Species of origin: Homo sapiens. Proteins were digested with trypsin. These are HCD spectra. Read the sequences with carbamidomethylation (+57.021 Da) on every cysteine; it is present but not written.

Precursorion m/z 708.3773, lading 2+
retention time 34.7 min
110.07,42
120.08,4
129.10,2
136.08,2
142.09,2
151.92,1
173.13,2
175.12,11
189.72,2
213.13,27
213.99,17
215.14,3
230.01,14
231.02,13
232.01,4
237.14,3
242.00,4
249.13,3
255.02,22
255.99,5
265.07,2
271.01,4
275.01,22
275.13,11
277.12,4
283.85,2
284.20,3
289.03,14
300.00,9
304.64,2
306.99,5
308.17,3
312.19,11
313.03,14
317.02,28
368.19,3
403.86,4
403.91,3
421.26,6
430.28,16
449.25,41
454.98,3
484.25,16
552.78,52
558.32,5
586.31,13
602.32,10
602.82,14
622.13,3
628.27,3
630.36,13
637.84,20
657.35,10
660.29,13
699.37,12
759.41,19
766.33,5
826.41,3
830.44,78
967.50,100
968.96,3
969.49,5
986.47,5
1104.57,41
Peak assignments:
- y1+ +R, 175.12
- y4+ +ALA, 430.28
- y6+ +AE, 630.36
- y7+ +E, 759.41
- y8+ +A, 830.44
- y9+ +H, 967.50
- y9++, 484.25
- y10+ +H, 1104.57
- y10++, 552.78
- y11++ +V, 602.32
- y12++ +A, 637.84
- b1+ +[Acetyl]-V, 142.09
- b2+ +A, 213.13
- b3+ +V, 312.19
- b4+ +H, 449.25
- b5+ +H, 586.31
- b6+ +A, 657.35
- b9+ +EAE, 986.47
- a3+, 284.20
- a4+, 421.26
- a5+, 558.32
- parent-H2O++, 699.37
- int VH, 237.14
- int HH, 275.13
- int AVH, 308.17
- Imm-H, 110.07
- y11++ 13C, 602.82
Rank 1: [Acetyl]-VAVHHAEAEALAR (near certain)
Modifications: acetylation on the N-terminus | Monoisotopic mass: 1414.7317 Da | Error: +5.9 ppm | Share of listed intensity explained: 70% | Backbone bonds with an ion: 9 of 12 | Protein match: Acyl-coenzyme A thioesterase MBLAC2 (MBLAC2, Q68D91) | Protein's organism: Homo sapiens | Neutral mass: 1414.740 Da | Order not shown by the fragments: A8-E9, A10-A12